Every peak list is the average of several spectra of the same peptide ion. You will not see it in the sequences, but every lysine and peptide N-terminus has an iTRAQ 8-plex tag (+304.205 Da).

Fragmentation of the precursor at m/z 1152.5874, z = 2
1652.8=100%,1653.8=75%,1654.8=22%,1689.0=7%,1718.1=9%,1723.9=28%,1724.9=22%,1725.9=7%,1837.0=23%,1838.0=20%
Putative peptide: YLAPYTGAALAEYFMYR
How sure: probable, 90%
Modifications: only the fixed ones | Molecular formula: C103[13C]7H158N23[15N]O28S | Calculated mass: 2303.1603 Da | Cleavages seen: 4 of 16 | Protein: ATP synthase subunit alpha, chloroplastic (atpA, P56757) | Species: Arabidopsis thaliana | Residues whose order the peaks leave open: P4-Y13, F14-R17
Fragment annotation: y14 1652.8; y14 iso1 1653.8; y15 1723.9; y16 1837.0; y15 iso1 1724.9; y16 iso1 1838.0; b13 1689.0

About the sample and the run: The sample was sourced from Arabidopsis thaliana. Dissociation method: CID. Low-resolution MS/MS; allow 0.5 m/z on fragment masses.